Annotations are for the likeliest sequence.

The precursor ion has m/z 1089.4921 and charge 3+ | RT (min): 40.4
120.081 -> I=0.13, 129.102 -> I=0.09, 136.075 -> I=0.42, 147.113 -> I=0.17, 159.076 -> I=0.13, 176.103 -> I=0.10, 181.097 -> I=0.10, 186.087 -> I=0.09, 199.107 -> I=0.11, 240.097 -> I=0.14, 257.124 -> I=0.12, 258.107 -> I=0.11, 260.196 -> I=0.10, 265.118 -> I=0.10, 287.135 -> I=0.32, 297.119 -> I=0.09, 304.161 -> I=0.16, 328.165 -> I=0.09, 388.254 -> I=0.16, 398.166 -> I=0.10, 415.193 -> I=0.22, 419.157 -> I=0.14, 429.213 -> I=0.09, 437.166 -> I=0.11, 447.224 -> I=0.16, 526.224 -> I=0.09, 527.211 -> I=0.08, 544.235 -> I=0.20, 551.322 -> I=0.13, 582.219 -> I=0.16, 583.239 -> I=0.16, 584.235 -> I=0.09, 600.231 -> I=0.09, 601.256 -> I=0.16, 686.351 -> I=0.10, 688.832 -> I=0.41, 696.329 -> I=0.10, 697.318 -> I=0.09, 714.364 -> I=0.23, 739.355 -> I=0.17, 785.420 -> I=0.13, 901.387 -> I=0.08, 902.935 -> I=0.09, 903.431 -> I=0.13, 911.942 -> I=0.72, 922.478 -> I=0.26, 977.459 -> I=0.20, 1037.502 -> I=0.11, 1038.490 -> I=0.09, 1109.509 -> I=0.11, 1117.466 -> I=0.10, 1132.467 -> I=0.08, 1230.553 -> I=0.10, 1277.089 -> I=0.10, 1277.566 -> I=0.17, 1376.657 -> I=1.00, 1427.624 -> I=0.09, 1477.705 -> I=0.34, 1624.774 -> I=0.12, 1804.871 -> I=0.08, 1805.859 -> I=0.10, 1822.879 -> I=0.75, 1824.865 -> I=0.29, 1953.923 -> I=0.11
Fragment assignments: 147.11 y1, 260.20 y2, 388.25 y4, 551.32 y5, 785.42 y7, 922.48 y8, 1037.50 y9, 1376.66 y12, 688.83 y12++, 1477.71 y13, 739.36 y13++, 1624.77 y14, 1822.88 y16, 911.94 y16++, 1953.92 y17, 977.46 y17++, 1109.51 y19++, 159.08 b2, 287.14 b3, 415.19 b4, 544.24 b5, 601.26 b6, 129.10 y1-H2O, 1804.87 y16-H2O, 1805.86 y16-NH3, 902.94 y16-H2O++, 903.43 y16-NH3++, 398.17 b4-NH3, 526.22 b5-H2O, 527.21 b5-NH3, 584.24 b6-NH3, 696.33 b7-H2O, 697.32 b7-NH3, 181.10 internal-PT-H2O, 186.09 internal-GQ, 199.11 internal-PT, 240.10 internal-QE-H2O, 257.12 internal-QQ, 258.11 internal-QE, 265.12 internal-YT, 437.17 internal-GDYT, 447.22 internal-PTFT, 120.08 immonium F, 136.08 immonium Y
Suggested sequence: TGQQEGIGDYTYMPTFTPNQDHAYYGAIK, probability 99%
Elemental formula: C146H208N36O48S; Precursor error: -3.6 ppm; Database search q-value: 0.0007

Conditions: Proteins were cut into peptides with trypsin. Instrument: Q Exactive HF; fragmentation: HCD.